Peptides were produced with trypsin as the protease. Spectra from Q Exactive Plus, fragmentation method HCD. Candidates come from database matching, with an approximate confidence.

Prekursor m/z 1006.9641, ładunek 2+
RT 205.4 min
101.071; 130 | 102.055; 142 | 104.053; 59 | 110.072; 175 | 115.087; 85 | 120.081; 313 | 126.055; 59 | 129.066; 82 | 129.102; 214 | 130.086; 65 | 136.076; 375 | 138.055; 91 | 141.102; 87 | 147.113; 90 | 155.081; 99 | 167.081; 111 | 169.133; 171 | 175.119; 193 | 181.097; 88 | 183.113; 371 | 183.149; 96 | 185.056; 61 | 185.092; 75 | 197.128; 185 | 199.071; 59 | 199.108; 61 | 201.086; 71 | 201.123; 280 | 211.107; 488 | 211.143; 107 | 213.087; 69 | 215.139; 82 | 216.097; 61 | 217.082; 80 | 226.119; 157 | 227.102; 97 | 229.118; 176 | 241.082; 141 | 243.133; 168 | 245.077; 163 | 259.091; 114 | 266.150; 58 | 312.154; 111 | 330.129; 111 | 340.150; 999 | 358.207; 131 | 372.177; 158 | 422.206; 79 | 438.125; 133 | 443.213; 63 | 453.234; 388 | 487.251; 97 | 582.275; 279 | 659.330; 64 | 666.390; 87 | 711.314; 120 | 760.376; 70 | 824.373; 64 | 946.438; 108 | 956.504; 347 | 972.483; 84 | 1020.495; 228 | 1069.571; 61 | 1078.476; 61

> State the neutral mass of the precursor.
2011.914 Da, the result of (m/z minus 1.00728) times 2.

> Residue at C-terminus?
Lysine, K.

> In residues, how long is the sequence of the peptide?
The peptide has 18 residues.

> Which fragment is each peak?
147.113 is y1 +K, 422.206 is y4 +GM(+15.99)A, 824.373 is y8, 1020.495 is y10 +PV, 438.125 is b3 +(+42.01)-S(+79.97)VE, 129.102 is y1-18, 130.086 is y1-17, 201.123 is y2-17, 358.207 is y4-64, 487.251 is y5-64, 659.330 is y7-64, 760.376 is y8-64, 956.504 is y10-64, 211.107 is b2-98, 340.150 is b3-98, 453.234 is b4-98, 582.275 is b5-98, 711.314 is b6-98, 330.129 is int(EEA), 372.177 is int(ELE), 443.213 is int(LEEA), 102.055 is Imm-E, 104.053 is Imm-M

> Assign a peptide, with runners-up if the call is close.
(+42.01)-S(+79.97)VELEEALPVTTAEGM(+15.99)AK
Estimated probability: 0.99

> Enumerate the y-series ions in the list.
y1, y4, y8 and y10.

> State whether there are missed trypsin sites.
Zero missed sites.

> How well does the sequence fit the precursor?
The expected m/z is 1006.9603, making the error +3.7 ppm.